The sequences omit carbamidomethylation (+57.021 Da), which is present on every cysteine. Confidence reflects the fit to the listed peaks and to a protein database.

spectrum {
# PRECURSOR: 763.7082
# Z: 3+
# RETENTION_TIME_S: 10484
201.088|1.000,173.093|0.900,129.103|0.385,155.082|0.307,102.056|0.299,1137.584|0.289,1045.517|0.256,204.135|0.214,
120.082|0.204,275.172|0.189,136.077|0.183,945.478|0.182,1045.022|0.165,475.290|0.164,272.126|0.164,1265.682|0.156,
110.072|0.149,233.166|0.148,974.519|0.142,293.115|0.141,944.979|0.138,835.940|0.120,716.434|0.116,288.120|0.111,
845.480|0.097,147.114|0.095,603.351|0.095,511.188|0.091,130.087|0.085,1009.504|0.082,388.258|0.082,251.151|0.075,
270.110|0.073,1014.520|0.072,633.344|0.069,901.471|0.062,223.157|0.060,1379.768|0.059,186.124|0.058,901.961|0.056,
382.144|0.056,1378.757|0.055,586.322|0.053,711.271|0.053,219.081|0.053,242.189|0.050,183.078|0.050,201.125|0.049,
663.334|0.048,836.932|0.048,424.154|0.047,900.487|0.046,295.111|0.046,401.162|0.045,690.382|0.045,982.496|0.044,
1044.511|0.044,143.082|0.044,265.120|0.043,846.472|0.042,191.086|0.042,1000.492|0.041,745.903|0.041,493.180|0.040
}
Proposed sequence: AEAESMYQ[+0.9840]IKYEELQSLAGK
Certainty: 99%
PTMs: deamidation on Q8 | Formula: C100H157N23O36S | Calculated monoisotopic mass: 2288.0882 Da | Matched intensity: 81% | Bond coverage: 17 of 19 | Protein: Keratin, type II cytoskeletal 8 (KRT8, P05787) | Measured neutral mass: 2288.103 Da | Residues the ladder does not order: A1-E2, Y7-Q8
Peak assignments:
imm. E	102.056
y1-H2O+	129.103
y1-NH3+	130.087
imm. Y	136.077
y1+	147.114
a2+	173.093
b2-H2O+	183.078
y2-H2O+	186.124
SM-CO internal	191.086
b2+	201.088
SL internal	201.125
y2+	204.135
SM internal	219.081
IK internal	242.189
YQ[+0.9840]-CO internal	265.120
AES-H2O internal	270.110
b3+	272.126
y3+	275.172
AES internal	288.120
YQ[+0.9840] internal	293.115
MY internal	295.111
SMY internal	382.144
y4+	388.258
MYQ[+0.9840] internal	424.154
y5+	475.290
ESMY internal	511.188
y6-NH3+	586.322
y6+	603.351
y11++	633.344
y7+	716.434
y13-NH3++	745.903
y14++	835.940
y8+	845.480
y15++	901.471
y16++	944.979
y16++ isotope	945.478
y9+	974.519
y17-H2O++	1000.492
y17++	1009.504
y18++	1045.022
y18++ isotope	1045.517
y10+	1137.584
y11+	1265.682
y12+	1378.757
y12+ isotope	1379.768

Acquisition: Sample origin: Homo sapiens. Sample details: material: cell line; strain: OVCA433. Enzyme used for proteolysis: trypsin. Peptide fragmentation: HCD.